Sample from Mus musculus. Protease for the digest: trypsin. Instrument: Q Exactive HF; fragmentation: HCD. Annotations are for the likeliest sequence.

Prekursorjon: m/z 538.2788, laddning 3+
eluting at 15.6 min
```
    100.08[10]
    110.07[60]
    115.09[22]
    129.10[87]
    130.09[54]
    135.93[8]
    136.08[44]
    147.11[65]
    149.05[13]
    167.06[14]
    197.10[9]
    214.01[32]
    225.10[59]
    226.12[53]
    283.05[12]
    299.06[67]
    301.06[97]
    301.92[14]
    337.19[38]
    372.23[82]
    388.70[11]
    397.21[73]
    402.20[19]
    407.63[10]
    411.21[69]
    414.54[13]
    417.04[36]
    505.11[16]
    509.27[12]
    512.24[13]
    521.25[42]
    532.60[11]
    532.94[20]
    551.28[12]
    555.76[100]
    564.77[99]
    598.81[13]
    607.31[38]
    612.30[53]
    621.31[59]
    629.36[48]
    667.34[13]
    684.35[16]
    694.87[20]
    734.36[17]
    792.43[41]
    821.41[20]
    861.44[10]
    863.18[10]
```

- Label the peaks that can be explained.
  555.76 is b10-H2O^2+, 564.77 is b10^2+, 129.10 is y1-H2O, 372.23 is y3, 411.21 is b7^2+, 147.11 is y1, 110.07 is immonium H, 621.31 is b11^2+, 225.10 is b2, 130.09 is y1-NH3, 226.12 is internal PQ, 612.30 is b11-H2O^2+, 629.36 is y6, 136.08 is immonium Y, 521.25 is b9^2+, 792.43 is y7, 694.87 is y12^2+, 821.41 is b7, 532.94 is parent-NH3^3+ isotope, 402.20 is b7-H2O^2+, 684.35 is b6, 512.24 is b9-H2O^2+, 509.27 is y13^3+, 532.60 is parent-NH3^3+, 197.10 is a2

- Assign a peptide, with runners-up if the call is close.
  SHTRTTHYGSLPQK - 0.99